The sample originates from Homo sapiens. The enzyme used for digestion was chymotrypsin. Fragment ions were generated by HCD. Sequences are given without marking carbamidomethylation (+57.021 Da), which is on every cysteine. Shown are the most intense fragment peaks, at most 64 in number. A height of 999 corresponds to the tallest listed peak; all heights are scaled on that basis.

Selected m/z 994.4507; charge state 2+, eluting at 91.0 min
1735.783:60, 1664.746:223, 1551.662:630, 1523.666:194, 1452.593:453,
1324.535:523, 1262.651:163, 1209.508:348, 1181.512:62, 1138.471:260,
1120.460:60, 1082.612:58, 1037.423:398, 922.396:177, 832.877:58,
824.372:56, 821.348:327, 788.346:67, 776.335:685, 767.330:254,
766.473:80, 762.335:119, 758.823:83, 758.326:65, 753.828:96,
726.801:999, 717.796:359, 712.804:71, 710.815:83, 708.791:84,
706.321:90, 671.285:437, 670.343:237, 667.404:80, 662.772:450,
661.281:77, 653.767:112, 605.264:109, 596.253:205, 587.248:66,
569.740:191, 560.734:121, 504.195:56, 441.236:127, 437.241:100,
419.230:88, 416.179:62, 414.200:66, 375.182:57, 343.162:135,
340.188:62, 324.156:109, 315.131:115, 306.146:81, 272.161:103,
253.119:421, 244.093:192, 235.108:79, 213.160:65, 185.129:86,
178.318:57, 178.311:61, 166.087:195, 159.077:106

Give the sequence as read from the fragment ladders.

The neutral mass is 1986.887 Da for the 2+ precursor at m/z 994.4507.

y ions, from the C-terminus, starting at water plus a proton (19.018):
y1 166.087: +147.069 = F
y2 253.119: +87.032 = S
y3 324.156: +71.037 = A
y4 437.241: +113.085 = L/I
The gap from the last y ion to the whole peptide (MH+) is 1550.65, which corresponds to an unassigned stretch

In the b series, reading runs from the N-terminus and begins at a proton (1.007):
b? 375.182: +374.175 = an unassigned stretch
b? 706.321: +331.139 = an unassigned stretch
b? 821.348: +115.027 = D
b? 922.396: +101.048 = T
b? 1037.423: +115.027 = D
b? 1138.471: +101.048 = T
b? 1209.508: +71.037 = A
b? 1324.535: +115.027 = D
b? 1452.593: +128.058 = Q
b? 1551.662: +99.069 = V
b? 1664.746: +113.084 = L/I
b? 1735.783: +71.037 = A
From: last b ion; to: whole peptide (MH+ - H2O); difference: 234.10 = maybe A + Y, or F + S, or H + P; order not shown

From these steps alone: (374.175 Da)(331.139 Da)DTDTADQVLASF. L = Leu or Ile.

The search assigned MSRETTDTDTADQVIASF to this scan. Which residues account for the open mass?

374.175 = MSR (calculated 374.174)
331.139 = ETT (calculated 331.138)
Calculated mass 1986.884 Da; observed 1986.887 Da.

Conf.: 99%
Peak annotations: int(AS) (159.077); y1 (166.087); int(IA) (185.129); int(VI) (213.160); y2-H2O (235.108); int(DQ) (244.093); y2 (253.119); int(IAS) (272.161); y3-H2O (306.146); int(ADQ) (315.131); y3 (324.156); int(DQV) (343.162); b3 (375.182); int(ADQV) (414.200); int(TADQ) (416.179); y4-H2O (419.230); y4 (437.241); b10-H2O++ (560.734); b10++ (569.740); b11-H2O++ (596.253); b12-H2O++ (653.767); b12++ (662.772); b6 (706.321); b13-H2O++ (717.796); b13++ (726.801); b14-H2O++ (767.330); b14++ (776.335); b7 (821.348); b15-NH3++ (824.372); b15++ (832.877); b8 (922.396); b9 (1037.423); b10-H2O (1120.460); b10 (1138.471); a11 (1181.512); b11 (1209.508); b12 (1324.535); b13 (1452.593); a14 (1523.666); b14 (1551.662); b15 (1664.746); b16 (1735.783)